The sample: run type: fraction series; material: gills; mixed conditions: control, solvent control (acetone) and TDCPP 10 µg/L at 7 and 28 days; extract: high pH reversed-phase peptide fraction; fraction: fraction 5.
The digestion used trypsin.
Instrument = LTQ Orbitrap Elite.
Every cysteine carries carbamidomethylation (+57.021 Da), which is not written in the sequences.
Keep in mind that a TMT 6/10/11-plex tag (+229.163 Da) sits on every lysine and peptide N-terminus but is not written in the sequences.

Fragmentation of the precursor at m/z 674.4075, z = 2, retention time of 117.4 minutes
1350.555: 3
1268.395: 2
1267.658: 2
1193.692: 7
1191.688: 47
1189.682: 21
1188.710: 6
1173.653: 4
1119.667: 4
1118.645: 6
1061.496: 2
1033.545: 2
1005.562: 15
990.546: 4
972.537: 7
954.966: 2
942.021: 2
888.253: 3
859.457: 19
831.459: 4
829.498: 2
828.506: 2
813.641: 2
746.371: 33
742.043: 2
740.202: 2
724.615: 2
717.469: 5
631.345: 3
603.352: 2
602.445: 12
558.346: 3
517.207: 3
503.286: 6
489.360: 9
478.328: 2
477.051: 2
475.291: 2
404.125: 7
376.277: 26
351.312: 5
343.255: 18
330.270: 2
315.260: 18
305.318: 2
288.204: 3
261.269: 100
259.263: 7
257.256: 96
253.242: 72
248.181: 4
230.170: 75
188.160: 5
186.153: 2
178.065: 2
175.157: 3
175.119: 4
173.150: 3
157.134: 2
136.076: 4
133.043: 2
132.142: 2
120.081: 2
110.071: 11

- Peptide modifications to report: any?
  Modifications to report: none.

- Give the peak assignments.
  imm C(cam): 133.043
whole tag: 230.170
a1: 315.260
b1: 343.255
y1: 376.277
CQD internal: 404.125
a2: 475.291
y2: 489.360
b2: 503.286
CQDL internal: 517.207
y3: 602.445
a3: 603.352
b3: 631.345
y4: 717.469
b4: 746.371
y5-NH3: 828.506
a5: 831.459
b5: 859.457
b6: 972.537
y6: 1005.562

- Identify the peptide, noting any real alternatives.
  1. ICQDLIK | high, 98%

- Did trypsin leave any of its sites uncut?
  None present.

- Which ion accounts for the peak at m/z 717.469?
  m/z 717.469 is due to y4, that is, the last 4 residues (DLIK), charge 1+.

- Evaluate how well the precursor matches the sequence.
  m/z (calc) = 674.4072; error = +0.5 ppm.